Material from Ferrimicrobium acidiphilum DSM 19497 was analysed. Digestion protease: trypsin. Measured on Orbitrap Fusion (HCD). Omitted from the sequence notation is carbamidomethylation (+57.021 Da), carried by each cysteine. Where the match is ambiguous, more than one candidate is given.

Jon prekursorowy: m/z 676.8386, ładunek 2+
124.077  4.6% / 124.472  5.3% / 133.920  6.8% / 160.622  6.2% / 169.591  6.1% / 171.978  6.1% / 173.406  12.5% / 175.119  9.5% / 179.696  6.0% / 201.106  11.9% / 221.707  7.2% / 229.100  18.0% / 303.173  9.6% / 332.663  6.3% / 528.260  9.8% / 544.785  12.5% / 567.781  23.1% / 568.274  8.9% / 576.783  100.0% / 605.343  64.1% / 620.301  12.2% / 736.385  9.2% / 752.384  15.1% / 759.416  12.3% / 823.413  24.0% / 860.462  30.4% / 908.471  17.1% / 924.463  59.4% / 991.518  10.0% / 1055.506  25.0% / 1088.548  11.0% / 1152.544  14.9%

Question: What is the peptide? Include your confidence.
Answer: LSPMTAM(+15.99)PSFVR
Reliability: 95%
Alternative assignments: none

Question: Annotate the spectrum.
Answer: y1 (175.119); y5 (605.343); y6 (752.384); y7 (823.413); y8 (924.463); y9 (1055.506); y9^2 (528.260); y10 (1152.544); y10^2 (576.783); y11^2 (620.301); y7-CH4SO (759.416); y8-CH4SO (860.462); y10-CH4SO^2 (544.785); y10-H2O^2 (567.781); y10-NH3^2 (568.274); PM-CO internal (201.106); PM internal (229.100)

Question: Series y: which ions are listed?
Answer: y1, y5, y6, y7, y8, y9, y10 and y11.

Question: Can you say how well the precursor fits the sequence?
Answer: The calculated m/z equals 676.8387; accordingly, the error equals -0.1 ppm.

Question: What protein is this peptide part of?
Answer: Uncharacterized protein (FEAC_24890, A0A0D8FRP0), residues 204 to 215.